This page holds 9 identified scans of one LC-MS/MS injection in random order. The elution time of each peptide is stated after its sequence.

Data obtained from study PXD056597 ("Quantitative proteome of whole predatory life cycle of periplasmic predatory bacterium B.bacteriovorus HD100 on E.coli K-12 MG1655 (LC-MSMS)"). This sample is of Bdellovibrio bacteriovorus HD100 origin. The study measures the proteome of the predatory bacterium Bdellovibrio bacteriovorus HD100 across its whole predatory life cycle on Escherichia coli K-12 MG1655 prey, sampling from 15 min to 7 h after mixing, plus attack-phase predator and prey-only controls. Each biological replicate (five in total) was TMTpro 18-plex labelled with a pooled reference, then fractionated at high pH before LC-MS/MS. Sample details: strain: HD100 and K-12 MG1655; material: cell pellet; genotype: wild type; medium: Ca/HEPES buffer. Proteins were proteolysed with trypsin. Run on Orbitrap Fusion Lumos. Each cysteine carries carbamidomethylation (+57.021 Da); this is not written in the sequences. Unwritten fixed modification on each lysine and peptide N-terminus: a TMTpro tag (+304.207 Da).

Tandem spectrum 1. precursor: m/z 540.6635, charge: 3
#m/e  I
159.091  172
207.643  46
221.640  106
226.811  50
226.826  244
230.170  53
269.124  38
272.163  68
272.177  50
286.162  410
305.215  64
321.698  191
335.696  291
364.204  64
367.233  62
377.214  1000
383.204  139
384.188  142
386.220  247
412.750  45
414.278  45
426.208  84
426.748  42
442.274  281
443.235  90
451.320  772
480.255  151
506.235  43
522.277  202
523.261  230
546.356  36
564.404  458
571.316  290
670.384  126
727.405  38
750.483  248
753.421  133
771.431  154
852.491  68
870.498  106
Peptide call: HEVTVWIK, probability 0.99
Marked peaks:
Imm-W 159.091
b1++ 221.640
b2++ 286.162
intact tag 305.215
b3++ 335.696
y3-NH3++ 367.233
b4-H2O++ 377.214
b4++ 386.220
a1 414.278
b5-H2O++ 426.748
b1 442.274
y1 451.320
y2 564.404
b2 571.316
b3 670.384
y3 750.483
b4-H2O 753.421
b4 771.431
b5-H2O 852.491
b5 870.498
Eluted at 64.3 min

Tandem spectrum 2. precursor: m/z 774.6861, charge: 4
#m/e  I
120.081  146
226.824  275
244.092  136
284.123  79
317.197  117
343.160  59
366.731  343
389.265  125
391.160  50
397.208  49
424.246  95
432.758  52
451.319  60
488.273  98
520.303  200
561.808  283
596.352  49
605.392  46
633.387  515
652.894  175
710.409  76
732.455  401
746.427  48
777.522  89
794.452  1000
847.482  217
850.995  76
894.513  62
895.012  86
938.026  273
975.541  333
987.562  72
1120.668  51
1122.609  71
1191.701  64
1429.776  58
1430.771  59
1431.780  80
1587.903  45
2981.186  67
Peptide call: SQLVDQFVSSLPADIAVEDGIRK, probability 0.99
Marked peaks:
Imm-F 120.081
DQ internal 244.092
PAD internal 284.123
VDQ internal 343.160
y4++ 389.265
DQF internal 391.160
LPAD internal 397.208
y1 451.319
b2 520.303
y8++ 596.352
a3 605.392
b3 633.387
y9++ 652.894
y10++ 710.409
b4 732.455
y4 777.522
y12++ 794.452
b5 847.482
y13++ 850.995
y14++ 894.513
y14++ M+1 895.012
y15++ 938.026
b6 975.541
y16++ 987.562
y7 1120.668
b7 1122.609
y8 1191.701
y12 1587.903
Eluted at 89.5 min

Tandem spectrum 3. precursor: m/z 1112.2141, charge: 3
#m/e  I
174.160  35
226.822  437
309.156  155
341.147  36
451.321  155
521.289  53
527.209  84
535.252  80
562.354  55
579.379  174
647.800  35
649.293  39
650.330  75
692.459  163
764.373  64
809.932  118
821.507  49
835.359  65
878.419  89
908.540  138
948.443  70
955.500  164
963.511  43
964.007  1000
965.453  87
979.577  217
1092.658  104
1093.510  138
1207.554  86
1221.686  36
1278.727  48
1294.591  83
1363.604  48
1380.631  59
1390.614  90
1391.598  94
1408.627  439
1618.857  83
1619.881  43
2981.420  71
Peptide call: SEENNSQNSNPPNPENGEIASEIQK, probability 0.99
Marked peaks:
NPP internal 309.156
NPE internal 341.147
y1 451.321
b2 521.289
PENGE internal 527.209
PPNPE internal 535.252
y2-NH3 562.354
y2 579.379
PPNPEN internal 649.293
b3 650.330
y3 692.459
b4 764.373
y12++ 809.932
y4 821.507
b5 878.419
y5 908.540
y15-NH3++ 955.500
y15++ 964.007
b6 965.453
y6 979.577
y7 1092.658
b7 1093.510
b8 1207.554
y8 1221.686
y9 1278.727
b9 1294.591
a10 1380.631
b10-H2O 1390.614
b10-NH3 1391.598
b10 1408.627
y12 1618.857
Eluted at 55.9 min

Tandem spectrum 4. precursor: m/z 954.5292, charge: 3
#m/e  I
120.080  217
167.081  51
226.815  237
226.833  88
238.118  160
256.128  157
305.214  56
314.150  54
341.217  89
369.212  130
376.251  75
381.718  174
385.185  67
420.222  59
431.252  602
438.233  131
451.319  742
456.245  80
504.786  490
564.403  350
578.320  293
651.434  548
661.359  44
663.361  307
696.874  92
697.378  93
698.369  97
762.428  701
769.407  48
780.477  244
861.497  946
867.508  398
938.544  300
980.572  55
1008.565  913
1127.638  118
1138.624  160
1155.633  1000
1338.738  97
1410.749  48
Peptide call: ATGEVVFFPSAISLEAASESLK, probability 0.99
Marked peaks:
Imm-F 120.080
PSA-H2O internal 238.118
PSA internal 256.128
intact tag 305.214
PSAI internal 369.212
b1 376.251
y1 451.319
PSAIS internal 456.245
y2 564.403
y3 651.434
y10-NH3++ 661.359
b4 663.361
b5 762.428
y4 780.477
b6 861.497
y5 867.508
y6 938.544
a7 980.572
b7 1008.565
a8 1127.638
y8 1138.624
b8 1155.633
y10 1338.738
b11 1410.749
Eluted at 91.4 min

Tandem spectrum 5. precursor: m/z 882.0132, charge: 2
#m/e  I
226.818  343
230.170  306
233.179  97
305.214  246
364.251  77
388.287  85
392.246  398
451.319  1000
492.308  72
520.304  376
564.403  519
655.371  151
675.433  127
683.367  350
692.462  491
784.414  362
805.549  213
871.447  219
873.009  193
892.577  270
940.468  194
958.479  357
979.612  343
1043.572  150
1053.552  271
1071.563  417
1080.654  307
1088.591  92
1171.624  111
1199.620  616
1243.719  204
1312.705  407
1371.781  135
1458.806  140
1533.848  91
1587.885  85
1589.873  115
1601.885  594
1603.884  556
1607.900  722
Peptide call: SQYTSSLQLK, probability 0.99
Marked peaks:
intact tag 305.214
a1 364.251
b1 392.246
y1 451.319
a2 492.308
b2 520.304
y2 564.403
a3 655.371
y3-NH3 675.433
b3 683.367
y3 692.462
b4 784.414
y4 805.549
b5 871.447
prec-H2O++ 873.009
y5 892.577
b6-H2O 940.468
b6 958.479
y6 979.612
a7 1043.572
b7-H2O 1053.552
b7 1071.563
y7 1080.654
a8 1171.624
b8 1199.620
y8 1243.719
b9 1312.705
y9 1371.781
Eluted at 61.0 min

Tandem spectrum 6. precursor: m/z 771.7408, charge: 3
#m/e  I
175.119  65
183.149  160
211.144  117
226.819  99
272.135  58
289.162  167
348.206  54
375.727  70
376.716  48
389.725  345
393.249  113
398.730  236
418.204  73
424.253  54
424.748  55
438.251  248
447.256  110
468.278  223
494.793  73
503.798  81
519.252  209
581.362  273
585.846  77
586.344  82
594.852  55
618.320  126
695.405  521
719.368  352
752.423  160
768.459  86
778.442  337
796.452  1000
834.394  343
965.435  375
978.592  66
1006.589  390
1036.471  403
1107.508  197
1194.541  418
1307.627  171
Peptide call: YLNTPIISAAMDTVTENR, probability 0.99
Marked peaks:
y1 175.119
PI-CO internal 183.149
PI internal 211.144
y2-NH3 272.135
y2 289.162
y3 418.204
b1 468.278
y4 519.252
b2 581.362
y5 618.320
b3 695.405
y6 719.368
a4 768.459
b4-H2O 778.442
b4 796.452
y7 834.394
y8 965.435
a6 978.592
b6 1006.589
y9 1036.471
y10 1107.508
y11 1194.541
y12 1307.627
Eluted at 87.3 min

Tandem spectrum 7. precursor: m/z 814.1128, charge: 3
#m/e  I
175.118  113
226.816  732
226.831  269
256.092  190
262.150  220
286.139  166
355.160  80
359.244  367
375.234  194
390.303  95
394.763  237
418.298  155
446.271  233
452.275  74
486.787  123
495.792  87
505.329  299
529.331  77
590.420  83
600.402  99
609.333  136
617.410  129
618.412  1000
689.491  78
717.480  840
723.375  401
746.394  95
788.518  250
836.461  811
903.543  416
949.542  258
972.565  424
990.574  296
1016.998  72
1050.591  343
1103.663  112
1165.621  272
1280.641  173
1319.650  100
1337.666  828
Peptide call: LSIVADSLGDDTILNYAISR, probability 0.99
Marked peaks:
y1 175.118
y2 262.150
VAD internal 286.139
y3 375.234
a1 390.303
b1 418.298
y4 446.271
b2 505.329
a3 590.420
b3-H2O 600.402
y5 609.333
b3 618.412
b4 717.480
y6 723.375
b5 788.518
y7 836.461
b6 903.543
y8 949.542
b7-H2O 972.565
b7 990.574
y9 1050.591
b8 1103.663
y10 1165.621
y11 1280.641
y12-H2O 1319.650
y12 1337.666
Eluted at 91.2 min

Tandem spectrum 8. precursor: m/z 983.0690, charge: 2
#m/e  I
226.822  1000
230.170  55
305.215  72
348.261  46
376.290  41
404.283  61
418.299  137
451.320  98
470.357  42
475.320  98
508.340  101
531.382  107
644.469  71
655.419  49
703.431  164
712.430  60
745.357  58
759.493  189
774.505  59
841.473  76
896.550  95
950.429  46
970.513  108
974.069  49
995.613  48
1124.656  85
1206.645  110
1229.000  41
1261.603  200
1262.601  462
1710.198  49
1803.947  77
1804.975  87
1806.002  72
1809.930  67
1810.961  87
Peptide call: LLIDHVEEGFGK, probability 0.99
Marked peaks:
intact tag 305.215
b1 418.299
y1 451.320
y2 508.340
b2 531.382
b3 644.469
y4 712.430
b4 759.493
y5 841.473
b5 896.550
y6 970.513
prec-H2O++ 974.069
b6 995.613
b7 1124.656
y8 1206.645
Eluted at 78.1 min

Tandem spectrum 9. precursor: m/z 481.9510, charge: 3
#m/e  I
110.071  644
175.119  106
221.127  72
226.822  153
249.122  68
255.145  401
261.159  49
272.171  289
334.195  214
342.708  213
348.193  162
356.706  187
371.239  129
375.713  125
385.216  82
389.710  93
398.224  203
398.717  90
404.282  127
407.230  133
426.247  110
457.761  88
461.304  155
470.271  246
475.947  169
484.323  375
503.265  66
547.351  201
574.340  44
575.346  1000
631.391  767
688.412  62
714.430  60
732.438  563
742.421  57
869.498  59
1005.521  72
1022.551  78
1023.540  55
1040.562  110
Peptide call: VGNHTFLVPR, probability 0.99
Marked peaks:
Imm-H 110.071
y1 175.119
TF-CO internal 221.127
TF internal 249.122
y2-NH3 255.145
FL internal 261.159
y2 272.171
b4-NH3++ 348.193
b4++ 356.706
y3 371.239
b5-H2O++ 398.224
b5-NH3++ 398.717
b1 404.282
b5++ 407.230
y7-H2O++ 426.247
b2 461.304
prec-H2O+++ 475.947
y4 484.323
a3 547.351
b3 575.346
y5 631.391
y6-H2O 714.430
y6 732.438
y7 869.498
y9-H2O 1022.551
y9-NH3 1023.540
y9 1040.562
Eluted at 55.1 min